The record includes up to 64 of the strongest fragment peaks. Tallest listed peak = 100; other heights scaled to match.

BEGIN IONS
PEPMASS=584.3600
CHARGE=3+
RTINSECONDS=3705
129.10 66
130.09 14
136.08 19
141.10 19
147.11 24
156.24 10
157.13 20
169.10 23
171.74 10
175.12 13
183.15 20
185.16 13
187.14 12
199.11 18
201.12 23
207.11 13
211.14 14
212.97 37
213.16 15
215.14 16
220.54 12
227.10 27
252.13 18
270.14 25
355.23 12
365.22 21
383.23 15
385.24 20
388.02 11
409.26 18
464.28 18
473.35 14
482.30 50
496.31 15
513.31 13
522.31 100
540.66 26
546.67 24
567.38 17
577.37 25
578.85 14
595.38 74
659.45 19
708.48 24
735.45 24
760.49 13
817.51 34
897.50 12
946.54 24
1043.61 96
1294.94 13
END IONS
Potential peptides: {"IPATIVLPEGTSVKVVK": 0.99}
Elemental formula: C81H143N19O23 | Bonds covered: 13 of 16 | Protein: L-serine deaminase (SDSL, A5PKH5) | Residues: 88-104 | Species: Bos taurus | Precursor neutral mass: 1750.058 Da
Assignments: 129.10 is y1-H2O; 130.09 is y1-NH3; 141.10 is int(PA-CO); 147.11 is y1; 169.10 is int(PA); 183.15 is a2; 185.16 is int(IV-CO); 187.14 is int(TI-CO); 199.11 is int(PE-CO); 211.14 is b2; 213.16 is int(IV); 215.14 is int(TI); 227.10 is int(PE); 252.13 is int(PAT-H2O); 270.14 is int(PAT); 355.23 is a4; 365.22 is b4-H2O; 383.23 is b4; 385.24 is int(ATIV); 409.26 is y8 2+; 473.35 is y4; 482.30 is int(PATIV); 496.31 is b5; 513.31 is y10-H2O 2+; 522.31 is y10 2+; 546.67 is y16 3+; 577.37 is b6-H2O; 578.85 is y11 2+; 595.38 is b6; 659.45 is y6; 708.48 is b7; 735.45 is y14 2+; 760.49 is y7; 817.51 is y8; 946.54 is y9; 1043.61 is y10

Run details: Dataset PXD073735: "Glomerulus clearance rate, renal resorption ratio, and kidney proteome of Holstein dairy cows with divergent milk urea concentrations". Species: Bos taurus. Conditions of this sample: strain: German Holstein; material: kidney cortex and medulla; medium: total mixed ration, 15% crude protein. Protein cleavage by trypsin. The instrument was Q Exactive HF.